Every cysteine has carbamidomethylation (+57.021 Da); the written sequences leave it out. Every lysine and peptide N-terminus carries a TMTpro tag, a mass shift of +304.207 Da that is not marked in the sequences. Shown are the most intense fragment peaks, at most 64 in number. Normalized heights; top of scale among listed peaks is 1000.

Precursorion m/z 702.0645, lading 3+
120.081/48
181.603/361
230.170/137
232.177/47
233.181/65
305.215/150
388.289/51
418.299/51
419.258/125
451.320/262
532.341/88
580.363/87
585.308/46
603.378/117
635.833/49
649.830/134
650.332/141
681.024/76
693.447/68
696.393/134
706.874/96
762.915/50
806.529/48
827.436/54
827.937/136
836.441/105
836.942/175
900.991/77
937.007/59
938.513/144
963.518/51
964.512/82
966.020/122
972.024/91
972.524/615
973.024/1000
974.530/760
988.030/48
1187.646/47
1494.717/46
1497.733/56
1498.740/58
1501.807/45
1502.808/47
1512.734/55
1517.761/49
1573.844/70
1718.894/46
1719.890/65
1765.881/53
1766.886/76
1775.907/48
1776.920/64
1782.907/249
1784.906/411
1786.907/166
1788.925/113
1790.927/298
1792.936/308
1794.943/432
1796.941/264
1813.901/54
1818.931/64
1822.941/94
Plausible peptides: {"NLANTVTEEILEK and a sodium ion in place of a proton (+21.982 Da), position not fixed by the fragments": "40%", "anything else": "60%"}
Observed mass: 2103.172 Da
Interpreted peaks:
ion	m/z
cleaved tag	305.215
b1	419.258
y1	451.320
b2	532.341
y2	580.363
b3	603.378
y3	693.447
p-NH3+++	696.393
y4	806.529
y7	1187.646
y10	1501.807
y10 M+1	1502.808

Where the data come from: The sample comes from Mus musculus. The study develops a luminescence-based high-throughput assay for GLUT4 translocation and identifies a small-molecule insulin sensitizer that acts through Unc119 proteins, independently of PPAR. Proteomics samples were TMTpro 16-plex labelled, pooled and fractionated, so each run holds a mix of conditions. The protease here was trypsin. Spectra were recorded on Orbitrap Eclipse using HCD fragmentation.